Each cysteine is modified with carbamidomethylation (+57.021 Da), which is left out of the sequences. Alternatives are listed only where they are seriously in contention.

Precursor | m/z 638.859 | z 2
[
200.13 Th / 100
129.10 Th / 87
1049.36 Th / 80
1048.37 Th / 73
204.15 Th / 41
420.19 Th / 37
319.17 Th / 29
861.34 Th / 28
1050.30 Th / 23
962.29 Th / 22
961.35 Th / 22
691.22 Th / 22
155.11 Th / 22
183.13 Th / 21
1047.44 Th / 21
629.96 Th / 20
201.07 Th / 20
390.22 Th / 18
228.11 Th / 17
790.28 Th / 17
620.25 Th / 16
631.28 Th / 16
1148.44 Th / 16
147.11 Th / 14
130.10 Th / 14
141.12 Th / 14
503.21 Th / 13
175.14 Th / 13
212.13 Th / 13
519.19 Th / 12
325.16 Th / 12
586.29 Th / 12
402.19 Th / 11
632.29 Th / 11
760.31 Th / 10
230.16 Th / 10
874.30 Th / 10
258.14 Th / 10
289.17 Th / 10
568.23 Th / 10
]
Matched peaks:
- y1, 147.11
- y2, 204.15
- y3, 319.17
- y4, 420.19
- y5, 519.19
- y6, 620.25
- y7, 691.22
- y8, 790.28
- y9, 861.34
- y11, 1047.44
- y12, 1148.44
- b2, 230.16
- b6, 586.29
- y1-H2O, 129.10
- y4-H2O, 402.19
- b2-H2O, 212.13
- b6-H2O, 568.23
- a3, 289.17
- precursor-H2O^2, 629.96
ID: KTSVAVATVTN(+0.98)GK [0.99]
PTMs: deamidation on N11
Formula: C54H97N15O20
Explained intensity: 44%
Bonds covered: 11 of 12
Order not shown by the fragments: S3-V4

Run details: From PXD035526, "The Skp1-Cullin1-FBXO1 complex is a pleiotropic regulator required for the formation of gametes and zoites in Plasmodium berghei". The sample material stems from Plasmodium berghei anka. Formaldehyde-fixed parasites lysed in RIPA, anti-HA magnetic bead immunoprecipitation, on-bead urea reduction/alkylation and trypsin digestion, C18 desalting; nanoLC-ESI-MS/MS DDA on Q Exactive Plus or Orbitrap Fusion Lumos, 90 min C18 gradient. Experimental condition: strain: ANKA; extract: anti-HA co-immunoprecipitation. Expect fragment mass errors of up to 0.5 m/z.